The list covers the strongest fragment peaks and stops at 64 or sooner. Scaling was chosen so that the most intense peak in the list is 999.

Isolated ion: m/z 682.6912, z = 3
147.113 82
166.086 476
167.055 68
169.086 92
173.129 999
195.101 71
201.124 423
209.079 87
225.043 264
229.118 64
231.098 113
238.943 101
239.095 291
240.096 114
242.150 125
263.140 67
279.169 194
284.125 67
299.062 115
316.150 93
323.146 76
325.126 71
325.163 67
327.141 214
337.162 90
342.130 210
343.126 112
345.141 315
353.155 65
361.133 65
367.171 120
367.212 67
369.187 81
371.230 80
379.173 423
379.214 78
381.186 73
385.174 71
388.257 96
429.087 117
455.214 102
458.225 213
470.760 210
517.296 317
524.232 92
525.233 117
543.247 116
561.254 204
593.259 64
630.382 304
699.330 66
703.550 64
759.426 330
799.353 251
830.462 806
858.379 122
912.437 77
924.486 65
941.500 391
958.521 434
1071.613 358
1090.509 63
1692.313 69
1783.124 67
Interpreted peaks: 147.113 y1, 173.129 a2, 201.124 b2, 229.118 LD internal, 242.150 LQ internal, 316.150 b3, 361.133 DSSA internal, 371.230 y3-17, 385.174 b4-18, 388.257 y3, 470.760 y8-18(2+), 517.296 y4, 543.247 b6-18, 561.254 b6, 630.382 y5, 759.426 y6, 830.462 y7, 858.379 b9-18, 941.500 y8-17, 958.521 y8, 1071.613 y9
Top candidate: SLDSSAIDSVLQAEIEQLK [0.99]
Formula: C87H148N22O34; Calculated monoisotopic mass: 2045.0528 Da; Matched intensity: 50%; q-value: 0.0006; Source protein: Spindle pole protein (GL50803_007031, A8BCS1); Protein's organism: Giardia intestinalis; Cleavage: one end was not made by the enzyme; Stretches of unproven order: S1-L2, S4-A6, I7-V10, Q17-L18

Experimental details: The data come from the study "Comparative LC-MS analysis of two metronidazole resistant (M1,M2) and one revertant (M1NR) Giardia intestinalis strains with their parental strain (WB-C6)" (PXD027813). This sample is of Giardia lamblia ATCC 50803 origin. Conditions of this sample: material: trophozoite cells; medium: TYI-S-33; strain: WB-C6; genotype: parental, metronidazole sensitive. Peptides were produced with trypsin as the protease. Run on Q Exactive Plus, fragmented with HCD.